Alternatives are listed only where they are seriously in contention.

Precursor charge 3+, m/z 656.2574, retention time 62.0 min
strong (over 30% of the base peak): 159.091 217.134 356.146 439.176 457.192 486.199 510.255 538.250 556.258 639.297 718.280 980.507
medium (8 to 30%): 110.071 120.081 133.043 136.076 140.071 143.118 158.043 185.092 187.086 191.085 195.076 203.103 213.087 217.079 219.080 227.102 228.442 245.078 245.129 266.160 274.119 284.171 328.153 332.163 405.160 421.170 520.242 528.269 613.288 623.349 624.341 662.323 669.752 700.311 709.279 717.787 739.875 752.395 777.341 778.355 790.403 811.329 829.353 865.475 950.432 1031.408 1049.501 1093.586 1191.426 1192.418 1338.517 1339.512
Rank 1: ETDWPFC(cam)SDEDWN(deam)HK (good)
Modifications: carbamidomethylation on C7 and deamidation on N13
Calculated mass: 1965.7476 Da
Precursor error: +1.4 ppm
Share of listed intensity explained: 36%
Bonds covered: 8 of 14
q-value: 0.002
Protein: Fibrinogen alpha chain (Fga, P06399)
Protein positions: 50-64
Neutral mass: 1965.750 Da
Labelled peaks: immonium H 110.07, immonium F 120.08, immonium C(cam) 133.04, immonium W 159.09, a2 203.10, b2-H2O 213.09, y2-H2O 266.16, y2 284.17, internal-PFC(cam) 405.16, internal-WN(deam)H 439.18, y10²⁺ 669.75, y5 700.31, y11-H2O²⁺ 709.28, y11²⁺ 718.28, y12²⁺ 811.33, y6 829.35, y8 1031.41, y9 1191.43, y10 1338.52, y10 M+1 1339.51

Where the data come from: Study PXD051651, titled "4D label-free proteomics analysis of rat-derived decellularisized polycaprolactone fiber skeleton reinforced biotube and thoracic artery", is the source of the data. The sample comes from Rattus norvegicus. Conditions of this sample: material: decellularized polycaprolactone fiber reinforced biotube. Protein cleavage by trypsin. Instrument: Orbitrap Fusion, HCD.